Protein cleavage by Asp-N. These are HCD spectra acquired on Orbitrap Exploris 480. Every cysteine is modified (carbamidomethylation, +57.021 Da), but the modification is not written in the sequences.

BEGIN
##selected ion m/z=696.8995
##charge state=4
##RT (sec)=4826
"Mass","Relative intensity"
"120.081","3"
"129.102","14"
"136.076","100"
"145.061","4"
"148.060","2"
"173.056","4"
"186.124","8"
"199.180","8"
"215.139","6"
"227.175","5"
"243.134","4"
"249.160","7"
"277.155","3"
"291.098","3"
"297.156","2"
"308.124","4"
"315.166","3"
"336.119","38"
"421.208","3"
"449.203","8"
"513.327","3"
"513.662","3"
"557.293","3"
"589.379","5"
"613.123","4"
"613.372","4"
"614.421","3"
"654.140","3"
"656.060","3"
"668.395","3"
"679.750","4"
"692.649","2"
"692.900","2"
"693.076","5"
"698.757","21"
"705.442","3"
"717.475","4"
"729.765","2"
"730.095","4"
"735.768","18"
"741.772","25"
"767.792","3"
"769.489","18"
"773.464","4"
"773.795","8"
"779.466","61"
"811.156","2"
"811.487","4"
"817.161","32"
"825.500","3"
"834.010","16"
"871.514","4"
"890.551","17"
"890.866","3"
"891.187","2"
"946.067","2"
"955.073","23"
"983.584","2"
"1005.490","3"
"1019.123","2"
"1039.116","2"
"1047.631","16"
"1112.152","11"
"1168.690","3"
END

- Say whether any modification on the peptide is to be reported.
  The answer is no.

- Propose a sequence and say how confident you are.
  * DGYILEGKELEFYLRKIKSKRAK 0.99

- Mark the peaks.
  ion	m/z
imm(F)	120.081
y1-H2O	129.102
imm(Y)	136.076
a2	145.061
b2	173.056
int(GK)	186.124
int(IL-CO)	199.180
int(LE-CO)	215.139
int(IL)	227.175
int(LE)	243.134
int(YI-CO)	249.160
int(YI)	277.155
int(EGK-H2O)	297.156
a3	308.124
int(EGK)	315.166
b3	336.119
a4	421.208
b4	449.203
y12(3+)	513.327
y12(3+)+i	513.662
y5	589.379
y20(4+)	613.123
y20(4+)+i	613.372
y10(2+)	614.421
y16(3+)	679.750
precursor-NH3(4+)	692.649
precursor-NH3(4+)+i	692.900
y17(3+)	698.757
y6	717.475
y18(3+)	741.772
y12(2+)	769.489
y19(3+)	779.466
y20(3+)	817.161
y13-NH3(2+)	825.500
y13(2+)	834.010
y21(3+)	871.514
y14(2+)	890.551
y15-H2O(2+)	946.067
y15(2+)	955.073
b9	1005.490
y16(2+)	1019.123
y17-NH3(2+)	1039.116
y17(2+)	1047.631
y18(2+)	1112.152
y19(2+)	1168.690